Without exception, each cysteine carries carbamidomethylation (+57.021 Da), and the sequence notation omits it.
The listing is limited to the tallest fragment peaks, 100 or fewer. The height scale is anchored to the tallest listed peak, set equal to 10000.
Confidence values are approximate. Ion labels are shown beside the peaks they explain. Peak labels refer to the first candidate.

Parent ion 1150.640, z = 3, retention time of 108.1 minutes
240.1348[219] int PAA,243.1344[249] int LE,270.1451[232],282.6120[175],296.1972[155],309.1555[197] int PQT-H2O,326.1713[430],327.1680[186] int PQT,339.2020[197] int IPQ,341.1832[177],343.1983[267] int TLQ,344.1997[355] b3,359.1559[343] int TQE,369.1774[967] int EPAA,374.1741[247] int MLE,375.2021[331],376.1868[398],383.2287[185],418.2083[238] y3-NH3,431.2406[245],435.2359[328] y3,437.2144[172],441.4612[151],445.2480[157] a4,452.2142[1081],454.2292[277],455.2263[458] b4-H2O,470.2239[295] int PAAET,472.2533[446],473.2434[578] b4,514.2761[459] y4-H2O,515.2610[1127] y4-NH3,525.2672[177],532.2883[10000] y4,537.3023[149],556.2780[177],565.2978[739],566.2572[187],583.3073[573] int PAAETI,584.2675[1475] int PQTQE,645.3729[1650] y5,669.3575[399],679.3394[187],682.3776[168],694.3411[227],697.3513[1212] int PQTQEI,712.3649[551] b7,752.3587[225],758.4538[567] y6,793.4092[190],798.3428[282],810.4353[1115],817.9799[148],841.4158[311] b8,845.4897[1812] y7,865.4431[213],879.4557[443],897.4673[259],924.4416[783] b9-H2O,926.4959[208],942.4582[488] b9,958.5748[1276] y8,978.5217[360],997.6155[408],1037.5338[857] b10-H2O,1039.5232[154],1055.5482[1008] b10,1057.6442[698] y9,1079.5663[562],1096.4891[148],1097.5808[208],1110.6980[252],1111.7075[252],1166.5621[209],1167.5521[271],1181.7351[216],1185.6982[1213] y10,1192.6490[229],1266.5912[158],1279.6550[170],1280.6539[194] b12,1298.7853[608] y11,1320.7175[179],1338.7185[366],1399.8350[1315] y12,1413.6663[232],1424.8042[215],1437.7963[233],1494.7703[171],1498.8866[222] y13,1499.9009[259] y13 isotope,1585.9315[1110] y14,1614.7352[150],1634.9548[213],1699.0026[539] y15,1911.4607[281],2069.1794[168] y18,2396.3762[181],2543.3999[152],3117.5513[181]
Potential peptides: {"VMLEPAAETIPQTQEIISVTLQVLSLLPPYR": "high"}
Share of listed intensity explained: 69%
Bond coverage: 21 of 30
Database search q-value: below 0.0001
Protein match: Transcobalamin-2 (TCN2, P20062)
Residues: 314-344
Protein's organism: Homo sapiens

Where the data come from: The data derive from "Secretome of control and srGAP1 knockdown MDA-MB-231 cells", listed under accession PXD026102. Species of origin: Homo sapiens. Recorded for this sample: strain: MDA-MB-231; material: conditioned medium (secretome); health: breast cancer; time: 48 h conditioning. The proteins had been digested by trypsin. The data come from Q Exactive HF.